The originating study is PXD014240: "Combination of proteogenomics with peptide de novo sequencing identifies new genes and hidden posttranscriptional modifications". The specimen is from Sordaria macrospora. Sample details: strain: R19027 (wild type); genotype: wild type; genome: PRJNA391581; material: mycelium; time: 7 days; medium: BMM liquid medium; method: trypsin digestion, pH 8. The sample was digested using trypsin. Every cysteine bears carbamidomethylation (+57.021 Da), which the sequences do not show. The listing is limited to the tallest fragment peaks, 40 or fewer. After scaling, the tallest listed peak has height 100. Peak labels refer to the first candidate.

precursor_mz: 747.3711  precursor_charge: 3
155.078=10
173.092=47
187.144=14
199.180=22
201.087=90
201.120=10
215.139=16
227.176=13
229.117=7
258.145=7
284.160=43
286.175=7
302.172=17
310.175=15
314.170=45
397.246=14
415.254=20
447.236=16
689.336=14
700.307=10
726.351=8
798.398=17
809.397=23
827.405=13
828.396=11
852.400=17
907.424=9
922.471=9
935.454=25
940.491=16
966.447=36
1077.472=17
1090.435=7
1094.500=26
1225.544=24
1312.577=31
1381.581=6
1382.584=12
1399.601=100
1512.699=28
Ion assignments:
m/z 173.092: a2
m/z 187.144: internal TL-CO
m/z 199.180: internal IL-CO
m/z 201.087: b2
m/z 215.139: internal TL
m/z 227.176: internal IL
m/z 284.160: internal LST-H2O
m/z 286.175: a3
m/z 302.172: internal LST
m/z 310.175: y2
m/z 314.170: b3
m/z 415.254: internal ILST
m/z 447.236: y3
m/z 689.336: y5
m/z 700.307: y11++
m/z 852.400: y6
m/z 907.424: y15++
m/z 966.447: y7
m/z 1077.472: y8-NH3
m/z 1094.500: y8
m/z 1225.544: y9
m/z 1312.577: y10
m/z 1381.581: y11-H2O
m/z 1382.584: y11-NH3
m/z 1399.601: y11
m/z 1512.699: y12
Top hit: AEILSTLISSMQNYNQHYK
Confidence in the match: 99%
Also possible: none in contention
Mods: none; Theoretical neutral mass: 2239.0943 Da; Bond coverage: 13 of 18; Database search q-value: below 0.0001; Organism: Sordaria macrospora; Observed mass: 2239.091 Da; Order taken from the database: A1-E2, S5-L7, N15-Q16, Y18-K19